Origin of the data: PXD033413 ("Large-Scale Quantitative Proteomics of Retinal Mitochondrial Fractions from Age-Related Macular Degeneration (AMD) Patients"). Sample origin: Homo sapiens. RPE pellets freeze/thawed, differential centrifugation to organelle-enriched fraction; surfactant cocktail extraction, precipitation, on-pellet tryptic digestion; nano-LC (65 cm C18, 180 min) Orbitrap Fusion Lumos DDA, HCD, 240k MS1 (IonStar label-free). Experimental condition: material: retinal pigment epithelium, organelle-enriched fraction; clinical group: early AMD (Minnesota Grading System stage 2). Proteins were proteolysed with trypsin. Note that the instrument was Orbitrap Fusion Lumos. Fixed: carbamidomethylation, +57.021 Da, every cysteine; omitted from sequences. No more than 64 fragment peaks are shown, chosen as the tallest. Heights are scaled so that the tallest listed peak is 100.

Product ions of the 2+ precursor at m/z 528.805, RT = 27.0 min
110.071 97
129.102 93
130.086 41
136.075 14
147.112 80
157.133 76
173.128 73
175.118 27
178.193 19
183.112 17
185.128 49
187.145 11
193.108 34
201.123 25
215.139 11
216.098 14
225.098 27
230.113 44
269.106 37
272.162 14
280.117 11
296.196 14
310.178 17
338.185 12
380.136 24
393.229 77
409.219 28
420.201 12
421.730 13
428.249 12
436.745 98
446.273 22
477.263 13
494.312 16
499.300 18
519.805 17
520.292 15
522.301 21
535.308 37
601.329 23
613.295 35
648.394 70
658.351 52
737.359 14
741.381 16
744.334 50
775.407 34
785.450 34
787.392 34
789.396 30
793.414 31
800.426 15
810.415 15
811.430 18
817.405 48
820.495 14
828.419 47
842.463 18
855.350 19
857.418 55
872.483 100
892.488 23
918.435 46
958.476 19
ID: ALSHLSTTVK - 0.99
Molecular formula: C46H81N13O15
Share of listed intensity explained: 54%
Cleavages seen: 6 of 9
From protein: Rap guanine nucleotide exchange factor 4 (RAPGEF4, Q8WZA2)
Protein positions: 356-365
Taxon: Homo sapiens
Observed mass: 1055.595 Da
Stretches of unproven order: A1-L2, S6-T8
Labelled peaks: [(110.071, "imm(H)"), (129.102, "y1-H2O+"), (130.086, "y1-NH3+"), (147.112, "y1+"), (157.133, "a2+"), (173.128, "int. LS-CO"), (183.112, "int. LS-H2O"), (185.128, "b2+"), (201.123, "int. LS"), (225.098, "int. SH"), (272.162, "b3+"), (393.229, "y7++"), (409.219, "b4+"), (436.745, "y8++"), (519.805, "precursor-H2O++"), (520.292, "precursor-NH3++"), (522.301, "b5+"), (535.308, "y5+"), (648.394, "y6+"), (785.450, "y7+"), (793.414, "b8-H2O+"), (811.430, "b8+"), (872.483, "y8+"), (892.488, "b9-H2O+")]
Likely interfering peptide: HMEPDLSAR, 2+, precursor 528.25. Ions: y1+ 175.118, b2+ 269.106, y4+ 446.273, y6+ 658.351, y7+ 787.392, y8+ 918.435